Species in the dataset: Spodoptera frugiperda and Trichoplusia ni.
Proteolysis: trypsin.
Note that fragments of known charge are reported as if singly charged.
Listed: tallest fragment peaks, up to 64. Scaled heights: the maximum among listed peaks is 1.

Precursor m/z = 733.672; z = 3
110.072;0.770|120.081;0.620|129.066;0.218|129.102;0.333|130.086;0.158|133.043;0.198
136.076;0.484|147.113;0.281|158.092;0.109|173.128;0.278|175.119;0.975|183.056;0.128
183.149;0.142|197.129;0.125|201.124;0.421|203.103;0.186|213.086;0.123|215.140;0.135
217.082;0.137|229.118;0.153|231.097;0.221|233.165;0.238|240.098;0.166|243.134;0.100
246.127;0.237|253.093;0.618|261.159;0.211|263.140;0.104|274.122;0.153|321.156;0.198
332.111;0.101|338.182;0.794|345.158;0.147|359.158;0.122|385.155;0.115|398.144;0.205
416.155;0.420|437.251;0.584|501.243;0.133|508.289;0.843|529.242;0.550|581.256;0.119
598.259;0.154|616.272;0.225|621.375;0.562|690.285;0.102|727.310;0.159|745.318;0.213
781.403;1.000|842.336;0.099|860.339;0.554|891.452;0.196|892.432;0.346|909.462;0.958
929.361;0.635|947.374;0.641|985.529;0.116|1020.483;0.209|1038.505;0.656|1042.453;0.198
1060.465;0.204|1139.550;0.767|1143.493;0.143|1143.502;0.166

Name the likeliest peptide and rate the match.
HDYLSEDSLTEQC[+57.0215]LAVYR (99%)

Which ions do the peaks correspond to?
Imm-H 110.072
Imm-C(cam) 133.043
Imm-Y 136.076
y1-NH3 158.092
internal LS-CO 173.128
y1 175.119
internal LT-H2O 197.129
internal LS 201.124
internal TE-CO 203.103
internal TE-H2O 213.086
internal LT 215.140
internal SE 217.082
internal TE 231.097
internal C[+57.0215]L-CO 246.127
b2 253.093
internal VY 263.140
internal C[+57.0215]L 274.122
y2-NH3 321.156
internal SED 332.111
y2 338.182
internal C[+57.0215]LA 345.158
internal TEQ 359.158
b3-H2O 398.144
b3 416.155
y3 437.251
a4 501.243
y4 508.289
b4 529.242
b10++ 581.256
b5-H2O 598.259
b5 616.272
y5 621.375
b6-H2O 727.310
b6 745.318
y6 781.403
b7-H2O 842.336
b7 860.339
y15++ 892.432
y7 909.462
b8-H2O 929.361
b8 947.374
y8-H2O 1020.483
y8 1038.505
b9-H2O 1042.453
b9 1060.465
y9 1139.550
b10-H2O 1143.493

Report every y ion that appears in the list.
y1, y2, y3, y4, y5, y6, y7, y8, y9 and y15.

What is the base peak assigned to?
m/z 781.403 is labelled y6, which refers to the last 6 residues (CLAVYR), charge 1+.

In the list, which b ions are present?
b2, b3, b4, b5, b6, b7, b8, b9 and b10.